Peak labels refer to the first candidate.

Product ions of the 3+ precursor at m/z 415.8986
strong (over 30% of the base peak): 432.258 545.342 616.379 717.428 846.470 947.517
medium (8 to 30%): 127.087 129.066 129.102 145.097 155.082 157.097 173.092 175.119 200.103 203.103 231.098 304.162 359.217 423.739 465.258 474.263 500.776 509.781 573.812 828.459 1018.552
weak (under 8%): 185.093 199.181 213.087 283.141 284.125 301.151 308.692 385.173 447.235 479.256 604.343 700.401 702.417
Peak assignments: 129.066 internal GA, 129.102 a2, 145.097 internal AT-CO, 155.082 internal AT-H2O, 157.097 b2, 173.092 internal AT, 175.119 y1, 200.103 internal GAA, 203.103 internal TE-CO, 213.087 internal TE-H2O, 231.098 internal TE, 301.151 internal GAAT, 304.162 y2, 308.692 y5²⁺, 359.217 y6²⁺, 423.739 y7²⁺, 432.258 y3, 465.258 y8-H2O²⁺, 474.263 y8²⁺, 500.776 y9-H2O²⁺, 509.781 y9²⁺, 545.342 y4, 573.812 y11²⁺, 616.379 y5, 700.401 y6-NH3, 717.428 y6, 828.459 y7-H2O, 846.470 y7, 947.517 y8, 1018.552 y9
Call: VGAATETALKER
Conf.: 99%
Molecular formula: C52H92N16O19 | Calculated mass: 1244.6725 Da | Mass error: +1.2 ppm | Matched intensity: 91% | Bonds covered: 11 of 11 | Protein: Chaperonin GroEL 1 (groEL1, P9WPE9) | Organism: Mycobacterium tuberculosis | Neutral mass: 1244.674 Da

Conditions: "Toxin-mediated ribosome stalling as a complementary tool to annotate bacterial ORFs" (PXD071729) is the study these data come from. Source species: Mycobacterium tuberculosis H37Rv. Proteolytic enzyme: trypsin. MS instrument: Orbitrap Eclipse.